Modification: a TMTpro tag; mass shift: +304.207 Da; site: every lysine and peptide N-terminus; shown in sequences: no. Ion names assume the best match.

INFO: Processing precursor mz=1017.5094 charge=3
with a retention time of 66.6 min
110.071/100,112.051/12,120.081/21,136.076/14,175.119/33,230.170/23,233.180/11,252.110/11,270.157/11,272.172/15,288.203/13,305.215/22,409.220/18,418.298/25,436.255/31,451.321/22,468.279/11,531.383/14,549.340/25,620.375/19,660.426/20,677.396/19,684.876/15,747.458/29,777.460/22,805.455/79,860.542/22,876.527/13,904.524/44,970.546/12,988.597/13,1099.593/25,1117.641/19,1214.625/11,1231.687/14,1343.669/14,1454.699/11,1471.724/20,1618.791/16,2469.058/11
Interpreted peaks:
175.119  y1 +R
272.172  y2 +P
418.298  b1 +L
531.383  b2 +L
660.426  b3 +E
747.458  b4 +S
860.542  b5 +L
988.597  b6 +Q
1117.641  b7 +E
1231.687  b8 +N
684.876  b9++ +H
970.546  y9-CH4SO
1099.593  y10-CH4SO
1214.625  y11-CH4SO
1343.669  y12-CH4SO
1471.724  y13-CH4SO
1618.791  y14-CH4SO
110.071  Imm-H
120.081  Imm-F
305.215  intact tag
Proposed peptide: LLESLQENHFQEDEQFLGAVM[Oxidation]PR
Confidence: firm, 99%
Molecular formula: C128[13C]7H209N33[15N]2O43S
Precursor error: -2.5 ppm
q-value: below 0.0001
Source protein: Selenide, water dikinase 1 (SEPHS1, P49903)
Residues whose order the peaks leave open: F10-M21

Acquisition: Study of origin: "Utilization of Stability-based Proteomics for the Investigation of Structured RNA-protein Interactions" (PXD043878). The specimen is from Homo sapiens. Sample conditions: strain: LNCaP; material: nuclear lysate. The protein sample was treated with trypsin for digestion. Instrument: Orbitrap Exploris 480, HCD.